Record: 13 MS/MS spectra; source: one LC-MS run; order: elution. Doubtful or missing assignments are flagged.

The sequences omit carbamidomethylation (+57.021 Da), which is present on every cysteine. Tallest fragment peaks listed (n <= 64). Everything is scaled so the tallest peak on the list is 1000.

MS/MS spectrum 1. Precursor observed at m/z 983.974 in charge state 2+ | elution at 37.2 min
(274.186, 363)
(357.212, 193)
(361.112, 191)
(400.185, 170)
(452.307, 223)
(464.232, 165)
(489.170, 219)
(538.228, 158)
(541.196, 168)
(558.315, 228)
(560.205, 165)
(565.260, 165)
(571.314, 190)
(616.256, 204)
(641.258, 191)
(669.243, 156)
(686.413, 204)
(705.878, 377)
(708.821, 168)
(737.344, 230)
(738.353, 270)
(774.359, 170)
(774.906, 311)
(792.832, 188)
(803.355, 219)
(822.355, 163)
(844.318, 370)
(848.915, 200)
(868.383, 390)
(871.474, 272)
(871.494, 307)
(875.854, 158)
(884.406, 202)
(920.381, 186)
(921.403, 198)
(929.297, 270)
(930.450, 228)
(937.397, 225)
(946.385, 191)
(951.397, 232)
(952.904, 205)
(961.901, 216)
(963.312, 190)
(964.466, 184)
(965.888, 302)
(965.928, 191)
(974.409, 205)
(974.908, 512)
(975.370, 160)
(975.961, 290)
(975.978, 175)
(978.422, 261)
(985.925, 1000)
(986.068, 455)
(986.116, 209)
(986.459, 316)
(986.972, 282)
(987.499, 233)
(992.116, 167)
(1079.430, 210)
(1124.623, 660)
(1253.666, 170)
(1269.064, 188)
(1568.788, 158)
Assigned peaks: 274.186 -> y2, 400.185 -> b4, 560.205 -> b5, 686.413 -> y6, 848.915 -> y17++, 871.494 -> y9, 1079.430 -> b11-NH3, 1124.623 -> y12, 1253.666 -> y13
Interpretation: QAAECGPEPGVGGAGELIVR, probability 90%

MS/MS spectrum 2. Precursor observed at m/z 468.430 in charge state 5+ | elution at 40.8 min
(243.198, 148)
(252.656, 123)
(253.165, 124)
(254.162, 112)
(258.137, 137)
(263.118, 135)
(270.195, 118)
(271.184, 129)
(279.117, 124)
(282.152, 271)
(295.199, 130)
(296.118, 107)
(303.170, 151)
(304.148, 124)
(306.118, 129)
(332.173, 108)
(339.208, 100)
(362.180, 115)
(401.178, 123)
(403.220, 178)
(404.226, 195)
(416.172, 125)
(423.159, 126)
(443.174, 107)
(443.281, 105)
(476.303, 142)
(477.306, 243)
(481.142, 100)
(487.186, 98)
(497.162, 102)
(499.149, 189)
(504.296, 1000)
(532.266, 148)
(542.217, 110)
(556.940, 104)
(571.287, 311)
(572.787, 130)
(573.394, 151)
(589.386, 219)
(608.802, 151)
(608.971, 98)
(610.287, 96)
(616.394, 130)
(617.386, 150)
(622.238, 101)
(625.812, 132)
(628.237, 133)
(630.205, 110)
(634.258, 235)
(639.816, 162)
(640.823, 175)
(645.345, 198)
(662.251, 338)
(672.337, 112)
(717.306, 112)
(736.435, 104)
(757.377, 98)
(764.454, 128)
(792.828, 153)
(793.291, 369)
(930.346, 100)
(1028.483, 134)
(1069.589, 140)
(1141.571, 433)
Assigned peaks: 252.656 -> b4++, 253.165 -> b2-NH3, 270.195 -> b2, 403.220 -> y4, 416.172 -> internal HMF, 476.303 -> a4, 504.296 -> b4, 532.266 -> y5, 571.287 -> b9++, 589.386 -> a5, 617.386 -> b5, 639.816 -> b10++, 645.345 -> y6, 764.454 -> b6, 1141.571 -> b9
Interpretation: IRPHIFFDDHMFHIEGAQK, probability 80%; alternatively IRPHLFFDDHMFHIEGAQK, probability 5%
Leucine and isoleucine cannot be told apart here.

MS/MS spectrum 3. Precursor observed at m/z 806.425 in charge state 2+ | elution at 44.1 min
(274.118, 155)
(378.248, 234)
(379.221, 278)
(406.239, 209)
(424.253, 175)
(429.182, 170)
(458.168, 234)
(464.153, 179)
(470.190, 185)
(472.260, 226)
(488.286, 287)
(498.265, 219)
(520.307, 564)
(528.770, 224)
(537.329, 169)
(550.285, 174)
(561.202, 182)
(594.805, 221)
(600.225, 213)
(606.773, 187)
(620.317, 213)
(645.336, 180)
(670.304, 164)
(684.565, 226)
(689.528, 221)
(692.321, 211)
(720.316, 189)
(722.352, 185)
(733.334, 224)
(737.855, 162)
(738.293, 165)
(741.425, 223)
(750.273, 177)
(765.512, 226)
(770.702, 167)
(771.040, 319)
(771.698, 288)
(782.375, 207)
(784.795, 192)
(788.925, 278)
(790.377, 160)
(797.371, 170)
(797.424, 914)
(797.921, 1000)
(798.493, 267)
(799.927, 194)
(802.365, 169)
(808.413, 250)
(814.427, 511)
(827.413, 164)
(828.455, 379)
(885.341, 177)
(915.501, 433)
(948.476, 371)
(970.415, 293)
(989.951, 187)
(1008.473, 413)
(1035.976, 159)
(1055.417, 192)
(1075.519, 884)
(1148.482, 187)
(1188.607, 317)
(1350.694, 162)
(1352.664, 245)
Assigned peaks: 406.239 -> b4-H2O, 424.253 -> b4, 488.286 -> y4, 520.307 -> b5-NH3, 537.329 -> b5, 594.805 -> y11++, 741.425 -> y7, 797.424 -> p-H2O++, 797.921 -> p-NH3++, 828.455 -> y8, 915.501 -> y9, 1008.473 -> b10-NH3, 1075.519 -> y10, 1188.607 -> y11, 1350.694 -> b13-H2O
Interpretation: QPVVICSSPGVMLPK, probability 90%

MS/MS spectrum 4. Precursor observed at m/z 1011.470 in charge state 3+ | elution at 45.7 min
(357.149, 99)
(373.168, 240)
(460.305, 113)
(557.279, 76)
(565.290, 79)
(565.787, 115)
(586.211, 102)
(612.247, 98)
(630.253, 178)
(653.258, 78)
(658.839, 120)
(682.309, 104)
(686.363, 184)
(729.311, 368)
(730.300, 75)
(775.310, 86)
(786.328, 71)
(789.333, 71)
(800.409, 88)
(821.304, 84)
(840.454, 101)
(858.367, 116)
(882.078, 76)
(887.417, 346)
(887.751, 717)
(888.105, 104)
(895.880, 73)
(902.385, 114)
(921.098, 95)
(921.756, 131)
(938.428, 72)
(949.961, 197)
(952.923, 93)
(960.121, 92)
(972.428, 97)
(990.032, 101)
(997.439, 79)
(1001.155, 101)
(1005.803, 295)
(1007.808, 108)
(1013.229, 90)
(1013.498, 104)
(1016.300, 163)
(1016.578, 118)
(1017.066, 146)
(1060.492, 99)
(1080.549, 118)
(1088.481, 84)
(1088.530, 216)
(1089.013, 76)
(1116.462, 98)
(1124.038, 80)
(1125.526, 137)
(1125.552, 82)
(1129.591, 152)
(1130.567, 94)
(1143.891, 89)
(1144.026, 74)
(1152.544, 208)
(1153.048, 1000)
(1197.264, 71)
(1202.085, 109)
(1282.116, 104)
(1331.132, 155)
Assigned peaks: 373.168 -> b4, 460.305 -> y4, 565.290 -> y11++, 612.247 -> b6-H2O, 630.253 -> b6, 729.311 -> b7, 786.328 -> b8, 840.454 -> y8, 921.098 -> y28+++, 949.961 -> y19++, 1005.803 -> p-NH3+++, 1088.530 -> y22++, 1116.462 -> b12-H2O, 1124.038 -> y23++, 1129.591 -> y11, 1144.026 -> y24-NH3++, 1152.544 -> y24++, 1202.085 -> y25++, 1282.116 -> y26++
Interpretation: VGDTPCVGAGGYADNDIGAISTTGHGESILK, probability 90%

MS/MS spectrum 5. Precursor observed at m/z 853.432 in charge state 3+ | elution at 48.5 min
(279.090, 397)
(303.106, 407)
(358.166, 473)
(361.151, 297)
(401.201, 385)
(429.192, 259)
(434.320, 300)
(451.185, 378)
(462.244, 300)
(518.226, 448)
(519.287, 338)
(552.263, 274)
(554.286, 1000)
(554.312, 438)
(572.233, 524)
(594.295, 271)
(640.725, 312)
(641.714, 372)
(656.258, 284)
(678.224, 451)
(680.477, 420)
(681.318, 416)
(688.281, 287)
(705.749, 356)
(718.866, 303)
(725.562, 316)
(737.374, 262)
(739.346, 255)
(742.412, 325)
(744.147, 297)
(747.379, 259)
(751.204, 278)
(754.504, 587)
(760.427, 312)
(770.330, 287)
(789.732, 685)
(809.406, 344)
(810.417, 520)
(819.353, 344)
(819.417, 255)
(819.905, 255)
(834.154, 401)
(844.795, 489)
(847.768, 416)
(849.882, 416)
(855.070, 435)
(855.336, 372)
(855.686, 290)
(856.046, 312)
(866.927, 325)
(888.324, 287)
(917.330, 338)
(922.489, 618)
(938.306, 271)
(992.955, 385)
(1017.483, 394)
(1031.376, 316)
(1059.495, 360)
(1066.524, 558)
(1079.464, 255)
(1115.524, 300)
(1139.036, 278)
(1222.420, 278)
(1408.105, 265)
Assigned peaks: 554.286 -> b10++, 681.318 -> y5, 718.866 -> b13++, 809.406 -> y6, 866.927 -> b16-NH3++, 922.489 -> y7
Interpretation: ATVRPPDQLELTDAELKEEFTR, probability 60%

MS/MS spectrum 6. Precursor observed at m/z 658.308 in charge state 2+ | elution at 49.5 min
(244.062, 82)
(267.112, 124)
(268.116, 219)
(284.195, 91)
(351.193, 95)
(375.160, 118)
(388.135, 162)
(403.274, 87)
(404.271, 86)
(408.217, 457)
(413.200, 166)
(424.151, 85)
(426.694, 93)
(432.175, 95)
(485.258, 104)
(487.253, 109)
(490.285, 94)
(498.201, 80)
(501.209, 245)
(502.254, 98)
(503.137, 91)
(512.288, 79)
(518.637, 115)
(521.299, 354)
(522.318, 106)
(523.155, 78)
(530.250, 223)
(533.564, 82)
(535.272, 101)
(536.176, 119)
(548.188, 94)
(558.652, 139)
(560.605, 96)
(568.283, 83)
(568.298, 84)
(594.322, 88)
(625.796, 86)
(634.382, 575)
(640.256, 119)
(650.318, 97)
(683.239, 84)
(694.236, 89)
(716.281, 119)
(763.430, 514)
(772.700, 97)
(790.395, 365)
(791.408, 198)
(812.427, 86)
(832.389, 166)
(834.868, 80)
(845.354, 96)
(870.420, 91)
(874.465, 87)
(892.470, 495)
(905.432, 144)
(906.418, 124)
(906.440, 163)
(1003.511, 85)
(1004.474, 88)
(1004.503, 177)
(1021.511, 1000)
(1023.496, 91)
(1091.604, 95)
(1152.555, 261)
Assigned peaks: 267.112 -> a2, 284.195 -> internal ILG, 351.193 -> y3, 408.217 -> y4, 424.151 -> b3, 485.258 -> internal EEIL, 502.254 -> y9-H2O++, 521.299 -> y5, 634.382 -> y6, 763.430 -> y7, 874.465 -> y8-H2O, 892.470 -> y8, 1003.511 -> y9-H2O, 1004.474 -> y9-NH3, 1021.511 -> y9, 1152.555 -> y10
Interpretation: YMEEEILGFGK, probability 99%

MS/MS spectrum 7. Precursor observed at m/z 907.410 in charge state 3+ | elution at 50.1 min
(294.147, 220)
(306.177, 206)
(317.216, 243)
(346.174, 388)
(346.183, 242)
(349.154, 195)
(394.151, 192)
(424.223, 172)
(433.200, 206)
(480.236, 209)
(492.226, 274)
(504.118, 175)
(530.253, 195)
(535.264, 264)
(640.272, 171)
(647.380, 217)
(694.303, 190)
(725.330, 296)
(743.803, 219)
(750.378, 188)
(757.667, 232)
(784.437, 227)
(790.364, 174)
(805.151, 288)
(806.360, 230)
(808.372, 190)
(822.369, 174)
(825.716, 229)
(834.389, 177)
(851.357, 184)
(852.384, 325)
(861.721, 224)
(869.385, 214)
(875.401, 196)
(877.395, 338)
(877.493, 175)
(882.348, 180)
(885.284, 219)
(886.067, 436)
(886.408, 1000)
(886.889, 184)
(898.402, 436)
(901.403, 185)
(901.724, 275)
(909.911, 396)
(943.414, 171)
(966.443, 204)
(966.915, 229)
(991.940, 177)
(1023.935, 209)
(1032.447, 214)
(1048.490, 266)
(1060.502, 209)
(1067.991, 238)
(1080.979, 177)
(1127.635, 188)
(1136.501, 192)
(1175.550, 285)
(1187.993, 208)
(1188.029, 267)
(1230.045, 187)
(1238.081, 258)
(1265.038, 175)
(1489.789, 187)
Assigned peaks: 294.147 -> y2, 346.183 -> b3, 492.226 -> b9++, 725.330 -> y6, 869.385 -> y15++, 901.403 -> p-H2O+++, 901.724 -> p-NH3+++, 966.443 -> y17++, 991.940 -> y18-CH4SO++, 1023.935 -> y18++, 1188.029 -> y21++
Interpretation: M[Oxidation]VVSQIDGHMSGQMVEHLMNSVM[Oxidation]K, probability 55%; alternatively M[Oxidation]VVSQIDGHMSGQMVEHLM[Oxidation]NSVMK, probability 25%; alternatively M[Oxidation]VVSQIDGHMSGQM[Oxidation]VEHLMNSVMK, probability 5%
Localization is not certain.

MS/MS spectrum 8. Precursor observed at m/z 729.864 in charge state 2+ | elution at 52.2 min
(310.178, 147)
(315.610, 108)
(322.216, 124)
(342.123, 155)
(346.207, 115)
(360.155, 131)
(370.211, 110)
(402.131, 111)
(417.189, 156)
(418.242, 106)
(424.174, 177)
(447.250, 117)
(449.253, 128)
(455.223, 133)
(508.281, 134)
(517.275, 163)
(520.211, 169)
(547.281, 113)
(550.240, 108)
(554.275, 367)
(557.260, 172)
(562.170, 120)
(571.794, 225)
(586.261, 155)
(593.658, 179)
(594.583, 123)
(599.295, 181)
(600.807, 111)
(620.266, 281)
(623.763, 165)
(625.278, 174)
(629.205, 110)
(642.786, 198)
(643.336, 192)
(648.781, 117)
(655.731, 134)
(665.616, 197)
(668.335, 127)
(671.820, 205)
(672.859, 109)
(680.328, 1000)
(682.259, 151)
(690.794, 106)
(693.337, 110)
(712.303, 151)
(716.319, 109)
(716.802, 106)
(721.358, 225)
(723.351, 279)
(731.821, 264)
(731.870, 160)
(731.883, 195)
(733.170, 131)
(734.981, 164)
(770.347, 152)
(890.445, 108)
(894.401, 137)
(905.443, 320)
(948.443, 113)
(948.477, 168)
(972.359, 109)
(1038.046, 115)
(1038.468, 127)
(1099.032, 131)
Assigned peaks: 342.123 -> internal PED, 346.207 -> y3, 447.250 -> y4, 554.275 -> b5, 671.820 -> y12-NH3++, 680.328 -> y12++, 770.347 -> b7, 905.443 -> y8
Interpretation: VPEDISELETAQK, probability 90%

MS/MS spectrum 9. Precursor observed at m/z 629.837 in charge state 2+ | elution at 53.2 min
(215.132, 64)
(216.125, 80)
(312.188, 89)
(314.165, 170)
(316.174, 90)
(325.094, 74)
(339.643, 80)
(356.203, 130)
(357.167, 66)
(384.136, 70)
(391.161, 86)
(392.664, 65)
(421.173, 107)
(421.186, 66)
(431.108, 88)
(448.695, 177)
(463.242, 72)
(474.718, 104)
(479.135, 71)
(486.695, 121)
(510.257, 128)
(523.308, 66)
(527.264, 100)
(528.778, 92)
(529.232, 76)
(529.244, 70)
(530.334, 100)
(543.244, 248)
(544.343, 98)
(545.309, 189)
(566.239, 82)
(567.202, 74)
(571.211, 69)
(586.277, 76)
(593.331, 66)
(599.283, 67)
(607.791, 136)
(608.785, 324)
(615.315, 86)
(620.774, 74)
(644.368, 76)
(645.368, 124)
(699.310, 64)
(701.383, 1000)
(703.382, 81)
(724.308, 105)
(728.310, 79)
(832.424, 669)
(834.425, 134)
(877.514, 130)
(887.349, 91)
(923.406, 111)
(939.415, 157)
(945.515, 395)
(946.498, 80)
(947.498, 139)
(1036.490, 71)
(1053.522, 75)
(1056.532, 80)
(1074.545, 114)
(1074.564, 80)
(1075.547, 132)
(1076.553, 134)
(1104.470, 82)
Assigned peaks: 314.165 -> b3, 528.778 -> y9-H2O++, 545.309 -> y4, 615.315 -> b6, 644.368 -> y5, 701.383 -> y6, 832.424 -> y7, 945.515 -> y8, 1056.532 -> y9-H2O, 1074.564 -> y9
Interpretation: ALELMGVQLER, probability 99%

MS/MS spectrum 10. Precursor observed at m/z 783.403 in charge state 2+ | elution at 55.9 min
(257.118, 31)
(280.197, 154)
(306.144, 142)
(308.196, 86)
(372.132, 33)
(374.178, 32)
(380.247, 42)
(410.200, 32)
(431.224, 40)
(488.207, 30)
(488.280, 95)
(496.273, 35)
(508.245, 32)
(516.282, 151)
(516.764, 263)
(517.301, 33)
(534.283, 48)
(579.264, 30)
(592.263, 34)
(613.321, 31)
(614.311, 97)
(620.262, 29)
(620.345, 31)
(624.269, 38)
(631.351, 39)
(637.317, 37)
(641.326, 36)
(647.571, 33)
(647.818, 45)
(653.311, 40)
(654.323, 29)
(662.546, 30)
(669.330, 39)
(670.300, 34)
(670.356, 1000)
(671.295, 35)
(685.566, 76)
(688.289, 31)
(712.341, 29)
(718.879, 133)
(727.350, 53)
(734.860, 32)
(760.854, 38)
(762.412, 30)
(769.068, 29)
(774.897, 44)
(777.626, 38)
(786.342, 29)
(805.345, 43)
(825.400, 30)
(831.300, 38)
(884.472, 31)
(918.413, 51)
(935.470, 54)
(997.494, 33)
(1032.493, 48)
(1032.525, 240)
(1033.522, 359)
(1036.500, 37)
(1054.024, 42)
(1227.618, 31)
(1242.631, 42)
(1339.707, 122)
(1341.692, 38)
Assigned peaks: 306.144 -> b3-H2O, 308.196 -> internal PPL, 508.245 -> y9-NH3++, 516.282 -> b5-H2O, 516.764 -> y9++, 534.283 -> b5, 613.321 -> y11-NH3++, 631.351 -> b6, 670.356 -> y12++, 718.879 -> y13++, 774.897 -> p-NH3++, 825.400 -> b8-NH3, 935.470 -> y8, 1032.525 -> y9, 1242.631 -> y11, 1339.707 -> y12
Interpretation: EPPPLPPNMTFGIR, probability 90%

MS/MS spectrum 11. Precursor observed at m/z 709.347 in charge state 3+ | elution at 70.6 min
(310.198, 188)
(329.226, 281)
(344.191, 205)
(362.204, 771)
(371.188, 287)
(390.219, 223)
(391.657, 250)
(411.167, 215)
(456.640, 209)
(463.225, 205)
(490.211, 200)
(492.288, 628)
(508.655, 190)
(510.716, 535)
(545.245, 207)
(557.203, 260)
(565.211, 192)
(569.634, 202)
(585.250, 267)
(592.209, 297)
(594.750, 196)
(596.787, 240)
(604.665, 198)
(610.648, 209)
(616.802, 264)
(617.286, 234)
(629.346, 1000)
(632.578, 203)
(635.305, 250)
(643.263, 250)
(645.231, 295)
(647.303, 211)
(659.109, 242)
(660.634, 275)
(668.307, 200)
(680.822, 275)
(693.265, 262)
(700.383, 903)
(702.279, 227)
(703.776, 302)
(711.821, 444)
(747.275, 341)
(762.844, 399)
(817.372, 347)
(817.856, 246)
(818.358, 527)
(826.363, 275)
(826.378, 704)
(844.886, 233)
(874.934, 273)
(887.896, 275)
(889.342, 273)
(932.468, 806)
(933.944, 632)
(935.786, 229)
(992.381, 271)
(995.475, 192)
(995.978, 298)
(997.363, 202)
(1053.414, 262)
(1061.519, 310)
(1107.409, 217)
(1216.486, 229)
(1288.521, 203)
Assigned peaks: 344.191 -> b3-H2O, 362.204 -> b3, 492.288 -> y4, 629.346 -> y5, 647.303 -> y11++, 700.383 -> y6, 711.821 -> y12++, 817.372 -> y14-H2O++, 817.856 -> y14-NH3++, 826.378 -> y14++, 932.468 -> y8, 1061.519 -> y9
Interpretation: FLTLQTETMETMAHGLFR, probability 99%

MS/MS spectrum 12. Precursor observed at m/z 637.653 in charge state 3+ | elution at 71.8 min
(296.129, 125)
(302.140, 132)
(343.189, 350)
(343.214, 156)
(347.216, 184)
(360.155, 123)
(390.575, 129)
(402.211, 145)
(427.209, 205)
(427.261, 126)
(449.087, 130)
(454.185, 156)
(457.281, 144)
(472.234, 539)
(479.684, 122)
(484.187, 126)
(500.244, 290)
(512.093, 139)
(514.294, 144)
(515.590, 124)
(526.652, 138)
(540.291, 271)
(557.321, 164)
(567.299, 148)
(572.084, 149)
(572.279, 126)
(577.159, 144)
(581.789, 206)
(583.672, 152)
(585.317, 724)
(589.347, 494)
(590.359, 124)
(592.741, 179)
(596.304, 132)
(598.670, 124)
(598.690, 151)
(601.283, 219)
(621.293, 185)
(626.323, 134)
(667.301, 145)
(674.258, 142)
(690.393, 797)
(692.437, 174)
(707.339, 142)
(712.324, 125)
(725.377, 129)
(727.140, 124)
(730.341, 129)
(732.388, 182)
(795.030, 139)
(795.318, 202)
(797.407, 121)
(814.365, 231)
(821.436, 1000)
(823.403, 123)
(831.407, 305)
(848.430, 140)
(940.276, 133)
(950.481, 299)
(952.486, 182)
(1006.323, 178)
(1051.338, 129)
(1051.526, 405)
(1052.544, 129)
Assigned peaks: 343.189 -> b3, 402.211 -> y7-H2O++, 472.234 -> b4, 557.321 -> a5, 567.299 -> b5-H2O, 581.789 -> y10-NH3++, 585.317 -> b5, 589.347 -> y5, 690.393 -> y6, 732.388 -> b6, 821.436 -> y7, 950.481 -> y8, 1051.526 -> y9
Interpretation: TLQEIFQTEMTIESIK, probability 99%

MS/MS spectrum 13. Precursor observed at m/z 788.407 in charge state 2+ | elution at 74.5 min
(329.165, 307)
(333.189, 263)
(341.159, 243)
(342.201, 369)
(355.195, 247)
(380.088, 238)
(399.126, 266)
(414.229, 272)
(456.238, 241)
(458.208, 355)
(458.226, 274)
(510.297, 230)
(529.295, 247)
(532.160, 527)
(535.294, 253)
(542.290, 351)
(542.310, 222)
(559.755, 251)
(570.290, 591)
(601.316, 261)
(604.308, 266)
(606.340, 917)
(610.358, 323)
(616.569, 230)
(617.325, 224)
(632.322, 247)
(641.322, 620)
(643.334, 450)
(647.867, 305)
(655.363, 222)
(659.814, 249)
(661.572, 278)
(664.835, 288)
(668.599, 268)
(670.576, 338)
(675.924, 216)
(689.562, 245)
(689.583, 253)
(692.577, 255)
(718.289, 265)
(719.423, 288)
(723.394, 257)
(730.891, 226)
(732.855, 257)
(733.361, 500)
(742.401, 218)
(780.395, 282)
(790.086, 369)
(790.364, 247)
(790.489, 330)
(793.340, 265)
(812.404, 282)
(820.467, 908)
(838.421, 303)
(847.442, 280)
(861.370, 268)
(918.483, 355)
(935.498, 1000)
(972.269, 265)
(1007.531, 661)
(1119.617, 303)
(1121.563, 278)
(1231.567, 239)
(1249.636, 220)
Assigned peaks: 333.189 -> y2, 570.290 -> b5, 641.322 -> b6, 918.483 -> y8-NH3, 935.498 -> y8, 1119.617 -> y10
Interpretation: MPVEIAVGEFGLWK, probability 90%
Probably mixed in: LLDNWDTLASTLSK, charge 2, m/z 788.90; its peaks: 342.201 -> b3, 456.238 -> b4, 606.340 -> y6, 719.423 -> y7, 820.467 -> y8

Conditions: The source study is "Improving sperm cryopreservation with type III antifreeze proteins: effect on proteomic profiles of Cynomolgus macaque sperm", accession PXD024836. Sample details: organism: Macaca fascicularis; material: sperm. For digestion, trypsin was used. The spectra were recorded on timsTOF Pro.